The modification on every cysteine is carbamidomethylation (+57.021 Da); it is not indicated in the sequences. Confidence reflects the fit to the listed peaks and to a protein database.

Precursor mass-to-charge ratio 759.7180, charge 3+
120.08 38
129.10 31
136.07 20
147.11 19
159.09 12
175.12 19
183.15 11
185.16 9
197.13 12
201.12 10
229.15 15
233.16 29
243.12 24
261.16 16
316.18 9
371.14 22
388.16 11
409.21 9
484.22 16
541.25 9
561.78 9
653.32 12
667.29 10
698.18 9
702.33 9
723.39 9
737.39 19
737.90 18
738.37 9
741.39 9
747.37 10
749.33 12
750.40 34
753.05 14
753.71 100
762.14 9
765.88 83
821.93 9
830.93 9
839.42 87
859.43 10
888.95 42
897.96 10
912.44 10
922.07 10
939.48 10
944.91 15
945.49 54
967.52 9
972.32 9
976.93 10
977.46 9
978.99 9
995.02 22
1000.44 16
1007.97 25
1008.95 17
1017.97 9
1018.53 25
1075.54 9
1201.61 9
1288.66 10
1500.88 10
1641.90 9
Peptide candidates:
- QCVLVFPQPEAFWWRASR: fairly confident
Modified residues: only the fixed ones
Molecular formula: C107H153N29O25S
Calculated mass: 2276.1313 Da
Precursor mass error: +0.4 ppm
Backbone bonds with an ion: 7 of 17
Neutral mass: 2276.132 Da
Peak assignments: 753.71 [parent-18^3+], 839.42 [y13^2+], 765.88 [y12^2+], 945.49 [y15^2+], 888.95 [y14^2+], 120.08 [imm. F], 371.14 [b3-17], 995.02 [y16^2+], 175.12 [y1], 484.22 [b4-17], 653.32 [y10^2+], 159.09 [imm. W], 388.16 [b3], 747.37 [b6]

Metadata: The sample: run type: standard. MS2 fragmentation method: HCD. No biological sample was used; the peptides were synthesised.